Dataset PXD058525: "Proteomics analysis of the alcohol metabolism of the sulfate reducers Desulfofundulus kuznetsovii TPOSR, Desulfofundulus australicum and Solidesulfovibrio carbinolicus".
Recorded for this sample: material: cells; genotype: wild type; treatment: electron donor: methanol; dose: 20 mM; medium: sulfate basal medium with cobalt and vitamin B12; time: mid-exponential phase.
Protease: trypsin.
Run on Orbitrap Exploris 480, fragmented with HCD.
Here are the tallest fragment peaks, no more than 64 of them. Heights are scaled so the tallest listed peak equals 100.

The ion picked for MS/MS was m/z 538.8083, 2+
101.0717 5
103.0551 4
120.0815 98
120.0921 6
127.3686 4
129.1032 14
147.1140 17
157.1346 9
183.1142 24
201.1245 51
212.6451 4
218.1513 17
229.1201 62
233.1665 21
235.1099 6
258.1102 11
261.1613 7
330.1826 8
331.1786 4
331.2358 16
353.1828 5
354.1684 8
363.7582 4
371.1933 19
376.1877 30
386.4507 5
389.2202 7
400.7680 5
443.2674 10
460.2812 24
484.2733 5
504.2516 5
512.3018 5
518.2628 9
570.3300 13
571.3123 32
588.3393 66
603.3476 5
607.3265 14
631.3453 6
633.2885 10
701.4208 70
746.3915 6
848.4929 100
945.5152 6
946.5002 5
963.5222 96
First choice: LDFLQELAK
Reliability: 99%
Elemental formula: C50H81N11O15
Error: +9.9 ppm
Matched intensity: 84%
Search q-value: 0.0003
Protein match: Methyl-accepting chemotaxis protein (C3Y92_16285, A0A4P6HNQ7)
Stretches of unproven order: none
Peak labels: 147.1140 y1+, 218.1513 y2+, 331.2358 y3+, 460.2812 y4+, 588.3393 y5+, 701.4208 y6+, 848.4929 y7+, 963.5222 y8+, 229.1201 b2+, 376.1877 b3+, 129.1032 y1-H2O+, 570.3300 y5-H2O+, 571.3123 y5-NH3+, 945.5152 y8-H2O+, 946.5002 y8-NH3+, 201.1245 a2+, 233.1665 internal FL-CO, 258.1102 internal QE, 261.1613 internal FL, 353.1828 internal LQE-H2O, 371.1933 internal LQE, 389.2202 internal FLQ, 504.2516 internal DFLQ, 518.2628 internal FLQE, 101.0717 Imm-Q, 120.0815 Imm-F